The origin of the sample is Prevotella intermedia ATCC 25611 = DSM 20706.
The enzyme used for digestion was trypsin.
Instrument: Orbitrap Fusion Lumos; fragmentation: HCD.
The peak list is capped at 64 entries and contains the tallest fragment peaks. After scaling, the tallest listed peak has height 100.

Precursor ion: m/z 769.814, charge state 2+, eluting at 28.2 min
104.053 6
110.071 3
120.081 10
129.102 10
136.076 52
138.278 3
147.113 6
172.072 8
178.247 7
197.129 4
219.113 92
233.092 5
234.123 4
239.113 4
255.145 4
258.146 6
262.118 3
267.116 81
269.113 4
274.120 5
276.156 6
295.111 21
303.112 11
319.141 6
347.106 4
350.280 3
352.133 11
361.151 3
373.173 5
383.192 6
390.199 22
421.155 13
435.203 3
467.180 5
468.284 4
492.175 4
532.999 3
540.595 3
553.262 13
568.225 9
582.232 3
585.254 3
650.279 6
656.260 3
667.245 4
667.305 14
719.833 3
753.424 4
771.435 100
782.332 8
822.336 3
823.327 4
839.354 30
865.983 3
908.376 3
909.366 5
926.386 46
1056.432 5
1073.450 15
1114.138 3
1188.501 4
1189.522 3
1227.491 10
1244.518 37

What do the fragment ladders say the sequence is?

The neutral mass of the precursor (m/z 769.814, 2+) is 1537.613 Da.

Here is the y series, read from the C-terminus and starting from water plus a proton (19.018):
y1 147.113: +128.095 = K
y2 276.156: +129.043 = E
y3 390.199: +114.043 = N
y4 553.262: +163.063 = Y
y5 667.305: +114.043 = N
y6 782.332: +115.027 = D
y7 839.354: +57.022 = G
y8 926.386: +87.032 = S
y9 1073.450: +147.064 = F
y11 1244.518: +171.068 = tentatively G + N, order unknown
Remainder from the last y ion to MH+: 294.10 = tentatively F + M(+15.99), or M + Y, order unknown

Take a proton (1.007) as the start and read the b series from the N-terminus:
b2 295.111: +294.104 = tentatively F + M(+15.99), or M + Y, order unknown
b3 352.133: +57.022 = G

Given the precursor mass, the b ion at 352.133 and the y ion at 1073.450 break bonds that are 114.04 apart: N

Combined: [gap 294.104]GNFSGDNYNEK. These steps give only the mass of each gap.

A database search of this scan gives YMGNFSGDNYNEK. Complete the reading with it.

Gap 294.104 -> YM (294.104)
Calculated mass 1537.614 Da; observed 1537.613 Da.

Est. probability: 99%
Fragment assignments: M immonium at 104.053 | F immonium at 120.081 | y1-H2O at 129.102 | Y immonium at 136.076 | y1 at 147.113 | int GN at 172.072 | int NF-CO at 234.123 | y2-H2O at 258.146 | int NF at 262.118 | a2 at 267.116 | y2 at 276.156 | b2 at 295.111 | int MGN at 303.112 | int GNF at 319.141 | b3 at 352.133 | y3-NH3 at 373.173 | y3 at 390.199 | y4 at 553.262 | y5-NH3 at 650.279 | y5 at 667.305 | y6 at 782.332 | y7 at 839.354 | y8-H2O at 908.376 | y8-NH3 at 909.366 | y8 at 926.386 | y9-NH3 at 1056.432 | y9 at 1073.450 | y11-NH3 at 1227.491 | y11 at 1244.518